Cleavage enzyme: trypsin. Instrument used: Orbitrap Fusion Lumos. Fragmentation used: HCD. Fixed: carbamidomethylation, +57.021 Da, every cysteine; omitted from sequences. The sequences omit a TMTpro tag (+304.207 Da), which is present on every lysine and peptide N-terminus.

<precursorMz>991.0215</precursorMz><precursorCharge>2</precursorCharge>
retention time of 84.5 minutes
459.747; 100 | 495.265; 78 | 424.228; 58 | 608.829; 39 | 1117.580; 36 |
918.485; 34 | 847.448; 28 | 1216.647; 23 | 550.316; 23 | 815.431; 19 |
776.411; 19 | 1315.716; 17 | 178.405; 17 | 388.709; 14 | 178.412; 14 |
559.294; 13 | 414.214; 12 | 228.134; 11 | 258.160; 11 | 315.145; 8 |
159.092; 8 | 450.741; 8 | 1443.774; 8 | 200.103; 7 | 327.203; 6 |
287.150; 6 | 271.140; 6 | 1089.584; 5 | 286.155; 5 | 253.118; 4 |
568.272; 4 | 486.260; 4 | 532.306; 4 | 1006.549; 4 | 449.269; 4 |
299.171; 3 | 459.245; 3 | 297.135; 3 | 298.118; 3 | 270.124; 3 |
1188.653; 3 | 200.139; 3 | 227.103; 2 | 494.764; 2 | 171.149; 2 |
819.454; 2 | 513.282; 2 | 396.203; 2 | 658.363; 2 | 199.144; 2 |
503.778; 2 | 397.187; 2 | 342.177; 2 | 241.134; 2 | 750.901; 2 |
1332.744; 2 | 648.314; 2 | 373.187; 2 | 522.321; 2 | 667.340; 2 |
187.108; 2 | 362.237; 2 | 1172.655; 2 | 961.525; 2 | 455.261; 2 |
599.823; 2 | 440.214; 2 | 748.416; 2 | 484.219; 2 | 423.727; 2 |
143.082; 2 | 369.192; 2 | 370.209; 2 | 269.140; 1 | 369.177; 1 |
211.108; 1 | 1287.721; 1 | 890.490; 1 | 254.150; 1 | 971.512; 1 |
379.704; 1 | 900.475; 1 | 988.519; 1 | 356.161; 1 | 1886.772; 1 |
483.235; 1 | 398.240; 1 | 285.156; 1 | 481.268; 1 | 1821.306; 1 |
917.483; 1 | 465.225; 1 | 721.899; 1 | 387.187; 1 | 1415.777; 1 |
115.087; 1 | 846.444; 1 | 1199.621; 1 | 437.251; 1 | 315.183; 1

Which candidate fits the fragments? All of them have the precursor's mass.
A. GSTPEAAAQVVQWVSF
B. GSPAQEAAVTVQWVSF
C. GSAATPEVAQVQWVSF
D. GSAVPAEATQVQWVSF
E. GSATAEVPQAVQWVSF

The answer is A, GSTPEAAAQVVQWVSF. How many b and y ions does each candidate match? 11 for A, 6 for B, 7 for C, 6 for D and 6 for E.

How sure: confident
Labelled peaks: 1117.580 [b9] | 918.485 [b7] | 847.448 [b6] | 1216.647 [b10] | 550.316 [b3] | 776.411 [b5] | 1315.716 [b11] | 414.214 [int(VQW)] | 159.092 [Imm-W] | 1443.774 [b12] | 327.203 [int(QVV)] | 271.140 [int(AAQ)] | 1089.584 [a9] | 253.118 [y2] | 568.272 [int(PEAAAQ)] | 532.306 [b3-H2O] | 449.269 [b2] | 299.171 [int(AQV)] | 1188.653 [a10] | 819.454 [a6] | 513.282 [int(VVQW)] | 342.177 [int(AAAQ)] | 648.314 [y5-H2O] | 373.187 [int(WVS)] | 522.321 [a3] | 362.237 [b1] | 455.261 [int(QVVQ)] | 440.214 [int(PEAAA)] | 748.416 [a5] | 370.209 [int(AAQV)] | 369.177 [int(PEAA)] | 1287.721 [a11] | 890.490 [a7] | 971.512 [b8-H2O] | 900.475 [b7-H2O] | 398.240 [int(AQVV)] | 1415.777 [a12] | 846.444 [y7-H2O] | 1199.621 [b10-NH3]